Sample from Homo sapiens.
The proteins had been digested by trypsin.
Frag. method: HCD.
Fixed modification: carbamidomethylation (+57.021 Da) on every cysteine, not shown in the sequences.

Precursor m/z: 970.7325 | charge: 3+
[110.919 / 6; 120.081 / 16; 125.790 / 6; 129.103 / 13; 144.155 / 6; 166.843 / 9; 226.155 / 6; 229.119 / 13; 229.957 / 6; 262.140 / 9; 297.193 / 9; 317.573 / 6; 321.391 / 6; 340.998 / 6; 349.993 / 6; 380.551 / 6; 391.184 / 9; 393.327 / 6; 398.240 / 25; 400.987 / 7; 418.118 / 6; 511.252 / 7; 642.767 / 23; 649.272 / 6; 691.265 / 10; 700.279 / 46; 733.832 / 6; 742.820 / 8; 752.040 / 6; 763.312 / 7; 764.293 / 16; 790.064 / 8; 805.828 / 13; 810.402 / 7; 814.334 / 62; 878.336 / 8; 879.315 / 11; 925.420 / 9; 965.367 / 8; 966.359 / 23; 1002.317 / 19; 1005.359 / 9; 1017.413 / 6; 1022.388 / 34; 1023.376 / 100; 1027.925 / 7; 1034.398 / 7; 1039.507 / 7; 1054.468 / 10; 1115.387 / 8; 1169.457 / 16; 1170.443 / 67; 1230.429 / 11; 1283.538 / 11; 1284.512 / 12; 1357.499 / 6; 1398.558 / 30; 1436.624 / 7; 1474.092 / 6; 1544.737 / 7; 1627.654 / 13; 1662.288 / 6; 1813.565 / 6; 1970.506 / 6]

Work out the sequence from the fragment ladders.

In neutral form, the 3+ precursor at m/z 970.7325 has a mass of 2909.176 Da.

y series, read from the C-terminus, starting from water plus a proton (19.018):
y2 262.140: +243.122 = a gap, perhaps D + K, or R + S
y3 391.184: +129.044 = E
y5 649.272: +258.088 = a mass that would fit E + E
y6 764.293: +115.021 = a mass that would fit D
y7 879.315: +115.022 = D
y8 966.359: +87.044 = S
y9 1023.376: +57.017 = G
y10 1170.443: +147.067 = F
y11 1283.538: +113.095 = L/I
y12 1398.558: +115.020 = D
Mass difference, last y ion to MH+: 1511.62 = a gap (residues unknown)

The b ladder begins at 1.007 (a proton) and is read from the N-terminus:
b2 226.155: +225.148 = a gap, perhaps K + P
b3 297.193: +71.038 = A
b4 398.240: +101.047 = T
b 810.402: +412.162 = a gap (residues unknown)
b 925.420: +115.018 = D
b 1054.468: +129.048 = E
b 1284.512: +230.044 = a mass that would fit D + D
b 1627.654: +343.142 = a gap (residues unknown)

Across the two ladders, b 1284.512 to the complement of y 1398.558: 228.12 = a gap, perhaps D + L/I, or E + V

These singly charged ions give only part of the sequence: (225.148 Da)AT(412.162 Da)DE(230.044 Da)(228.12 Da)DLFGSD(115.021 Da)(258.088 Da)E(243.122 Da). Leu and Ile weigh the same, so both are written L.

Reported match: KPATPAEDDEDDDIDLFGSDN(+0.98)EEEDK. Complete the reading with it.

225.148: KP, 225.148 by calculation
412.162: PAED, 412.159 by calculation
230.044: DD, 230.054 by calculation
228.12: DI, 228.111 by calculation
115.021: N(+0.98), 115.027 by calculation
258.088: EE, 258.085 by calculation
243.122: DK, 243.122 by calculation
Peptide mass: 2909.173 Da (calculated).

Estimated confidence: confident
Assignments:
1023.376,y9
1170.443,y10
814.334,b15++
700.279,b13++
1398.558,y12
398.240,b4
966.359,y8
642.767,b12++
120.081,F immonium
764.293,y6
129.103,y1-H2O
229.119,internal DI
805.828,b15-NH3++
1627.654,b15
1284.512,b12
879.315,y7
1283.538,y11
691.265,b13-H2O++
1054.468,b10
925.420,b9
297.193,b3
1005.359,y9-H2O
391.184,y3
262.140,y2
810.402,b8
649.272,y5
226.155,b2